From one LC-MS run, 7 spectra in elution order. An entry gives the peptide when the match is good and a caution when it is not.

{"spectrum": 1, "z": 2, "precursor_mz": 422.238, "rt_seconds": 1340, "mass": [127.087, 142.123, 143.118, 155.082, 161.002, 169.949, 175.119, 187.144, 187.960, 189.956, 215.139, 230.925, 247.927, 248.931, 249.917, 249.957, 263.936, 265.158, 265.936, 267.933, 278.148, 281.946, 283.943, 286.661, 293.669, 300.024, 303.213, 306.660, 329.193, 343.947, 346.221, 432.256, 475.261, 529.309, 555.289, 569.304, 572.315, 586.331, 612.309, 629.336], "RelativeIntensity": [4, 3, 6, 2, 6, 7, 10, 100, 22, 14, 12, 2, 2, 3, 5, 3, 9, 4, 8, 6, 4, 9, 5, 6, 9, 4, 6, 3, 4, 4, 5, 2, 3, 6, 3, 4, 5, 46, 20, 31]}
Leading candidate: TLGPEK(+43.01)R
Confidence in the match: 0.90
Chemical formula: C35H62N12O12 | Matched intensity: 52% | Protein match: Dynein (PTSG_09935, F2UNK1)
Fragment matches: 187.144: a2, 629.336: y5, 612.309: y5-NH3, 215.139: b2, 175.119: y1, 286.661: y4^2, 572.315: y4, 346.221: y2, 329.193: y2-NH3, 278.148: y4-NH3^2, 127.087: internal GP-CO, 555.289: y4-NH3, 475.261: y3, 306.660: y5-NH3^2, 155.082: internal GP

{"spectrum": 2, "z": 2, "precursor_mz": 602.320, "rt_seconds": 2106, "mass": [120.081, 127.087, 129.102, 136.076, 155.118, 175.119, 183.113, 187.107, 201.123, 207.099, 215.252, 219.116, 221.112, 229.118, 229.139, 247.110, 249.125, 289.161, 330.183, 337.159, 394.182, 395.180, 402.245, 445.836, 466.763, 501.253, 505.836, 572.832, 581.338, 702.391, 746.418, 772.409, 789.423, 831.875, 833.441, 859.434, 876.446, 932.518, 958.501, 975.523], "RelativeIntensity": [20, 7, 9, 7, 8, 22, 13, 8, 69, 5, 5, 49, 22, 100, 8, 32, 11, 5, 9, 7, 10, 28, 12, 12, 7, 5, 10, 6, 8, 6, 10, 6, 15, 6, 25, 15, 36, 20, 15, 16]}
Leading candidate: VEVSSEK(+43.01)LNR
Confidence in the match: 0.90
Chemical formula: C49H86N16O19 | Matched intensity: 47% | Protein match: Outer dynein arm heavy chain beta (PTSG_09910, F2UNH5)
Fragment matches: 229.118: b2, 201.123: a2, 876.446: y7, 175.119: y1, 975.523: y8, 789.423: y6, 859.434: y7-NH3, 958.501: y8-NH3, 402.245: y3, 187.107: internal VS, 702.391: y5, 289.161: y2

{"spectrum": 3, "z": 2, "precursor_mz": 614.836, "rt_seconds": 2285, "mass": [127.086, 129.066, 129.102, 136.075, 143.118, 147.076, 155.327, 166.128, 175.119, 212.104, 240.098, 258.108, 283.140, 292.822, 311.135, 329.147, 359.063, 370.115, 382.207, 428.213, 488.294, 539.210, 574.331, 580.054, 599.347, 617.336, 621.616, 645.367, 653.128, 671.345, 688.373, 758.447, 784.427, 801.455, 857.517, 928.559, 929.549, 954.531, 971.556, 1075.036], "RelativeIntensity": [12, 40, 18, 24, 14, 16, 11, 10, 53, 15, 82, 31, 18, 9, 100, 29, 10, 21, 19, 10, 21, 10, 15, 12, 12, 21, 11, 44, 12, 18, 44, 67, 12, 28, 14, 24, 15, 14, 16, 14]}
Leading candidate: EQAVIAEAAK(+43.01)R
Confidence in the match: 0.85
Chemical formula: C51H89N17O18 | Matched intensity: 50% | Protein match: B box-type domain-containing protein (PTSG_06222, F2UCA4)
Fragment matches: 311.135: b3-H2O, 240.098: b2-H2O, 175.119: y1, 688.373: y6, 258.108: b2, 329.147: b3, 801.455: y7, 488.294: y4, 617.336: y5, 671.345: y6-NH3, 971.556: y9, 954.531: y9-NH3, 784.427: y7-NH3, 428.213: b4

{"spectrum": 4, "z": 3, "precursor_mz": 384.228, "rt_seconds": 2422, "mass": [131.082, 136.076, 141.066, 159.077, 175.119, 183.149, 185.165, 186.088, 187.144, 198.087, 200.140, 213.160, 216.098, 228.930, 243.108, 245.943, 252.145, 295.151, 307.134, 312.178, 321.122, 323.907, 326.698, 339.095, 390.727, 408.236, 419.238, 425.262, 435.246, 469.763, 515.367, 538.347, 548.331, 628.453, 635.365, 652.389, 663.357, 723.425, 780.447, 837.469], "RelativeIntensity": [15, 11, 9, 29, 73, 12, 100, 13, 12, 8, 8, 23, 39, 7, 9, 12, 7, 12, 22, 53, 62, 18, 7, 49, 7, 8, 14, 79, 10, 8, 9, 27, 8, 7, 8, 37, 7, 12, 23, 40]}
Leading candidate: LVQQAPSLHR selected as M+2
Confidence in the match: 0.25
Fragment matches: 185.165: a2, 425.262: y3, 175.119: y1, 312.178: y2, 213.160: b2, 295.151: y2-NH3, 408.236: y3-NH3, 663.357: y6-NH3

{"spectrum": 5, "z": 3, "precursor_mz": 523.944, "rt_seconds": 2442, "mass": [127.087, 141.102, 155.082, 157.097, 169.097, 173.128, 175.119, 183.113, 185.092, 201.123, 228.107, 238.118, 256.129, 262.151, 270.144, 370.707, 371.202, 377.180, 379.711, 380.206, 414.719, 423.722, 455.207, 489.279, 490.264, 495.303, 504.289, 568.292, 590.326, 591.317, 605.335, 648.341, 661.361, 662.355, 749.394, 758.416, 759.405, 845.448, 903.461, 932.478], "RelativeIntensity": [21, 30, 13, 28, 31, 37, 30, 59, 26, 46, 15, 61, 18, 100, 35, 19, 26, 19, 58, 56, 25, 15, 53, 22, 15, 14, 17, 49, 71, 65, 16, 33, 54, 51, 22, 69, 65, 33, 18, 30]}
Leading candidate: HGLM(+15.99)LVGPTGSGK(+43.01)TR
Confidence in the match: 0.85
Chemical formula: C65H112N22O21S | Matched intensity: 29% | Protein match: Dynein (PTSG_01256, F2TZT8)
Fragment matches: 591.317: y5, 238.118: internal GPT-H2O, 455.207: b4, 568.292: b5, 648.341: y6, 175.119: y1, 414.719: y8-H2O^2, 749.394: y7, 903.461: y9, 256.129: internal GPT, 504.289: y4, 423.722: y8^2, 228.107: b4^2

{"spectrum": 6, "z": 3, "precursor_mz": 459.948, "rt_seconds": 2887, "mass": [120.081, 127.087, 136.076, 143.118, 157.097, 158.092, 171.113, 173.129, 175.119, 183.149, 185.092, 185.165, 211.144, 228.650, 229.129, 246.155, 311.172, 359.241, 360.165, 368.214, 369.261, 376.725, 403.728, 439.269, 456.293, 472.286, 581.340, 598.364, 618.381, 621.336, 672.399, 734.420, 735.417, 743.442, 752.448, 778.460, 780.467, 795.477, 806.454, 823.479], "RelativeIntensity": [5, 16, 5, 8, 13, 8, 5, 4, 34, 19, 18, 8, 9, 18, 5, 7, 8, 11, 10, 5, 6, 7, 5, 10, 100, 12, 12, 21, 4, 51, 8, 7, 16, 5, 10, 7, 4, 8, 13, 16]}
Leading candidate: VLRPDK(+43.01)AVPLAR
Confidence in the match: 0.90
Chemical formula: C61H108N20O16 | Matched intensity: 63% | Protein match: Dynein heavy chain isotype 7C (PTSG_07567, F2UH49)
Fragment matches: 456.293: y4, 175.119: y1, 183.149: internal PL-CO, 228.650: y4^2, 735.417: b6-NH3, 823.479: b7, 806.454: b7-NH3, 581.340: b5, 359.241: y3, 752.448: b6, 439.269: y4-NH3, 211.144: internal PL, 143.118: internal AV-CO, 185.165: a2, 158.092: y1-NH3, 376.725: b6^2, 246.155: y2, 369.261: b3, 171.113: internal AV, 229.129: y2-NH3, 368.214: b6-NH3^2, 403.728: b7-NH3^2, 780.467: y7-NH3

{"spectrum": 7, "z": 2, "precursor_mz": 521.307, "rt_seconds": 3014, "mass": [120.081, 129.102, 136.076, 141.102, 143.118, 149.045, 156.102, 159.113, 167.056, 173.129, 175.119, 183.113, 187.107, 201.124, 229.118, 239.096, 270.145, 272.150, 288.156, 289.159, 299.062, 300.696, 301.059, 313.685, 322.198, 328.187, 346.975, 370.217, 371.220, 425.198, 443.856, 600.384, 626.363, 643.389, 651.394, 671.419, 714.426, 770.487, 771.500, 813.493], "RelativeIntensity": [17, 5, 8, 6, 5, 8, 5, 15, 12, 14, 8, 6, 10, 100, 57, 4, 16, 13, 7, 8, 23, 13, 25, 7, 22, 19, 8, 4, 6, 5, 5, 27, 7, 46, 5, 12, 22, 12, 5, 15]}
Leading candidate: DIVAPIK(+43.01)SR
Confidence in the match: 0.90
Chemical formula: C45H80N14O14 | Matched intensity: 50% | Protein match: Uncharacterized protein (PTSG_00669, F2TX52)
Fragment matches: 201.124: a2, 229.118: b2, 643.389: y5, 714.426: y6, 322.198: y5^2, 328.187: b3, 813.493: y7, 175.119: y1, 626.363: y5-NH3, 313.685: y5-NH3^2

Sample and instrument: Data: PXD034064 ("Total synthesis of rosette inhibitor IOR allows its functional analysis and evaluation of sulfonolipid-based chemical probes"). The peptides come from proteins digested with trypsin.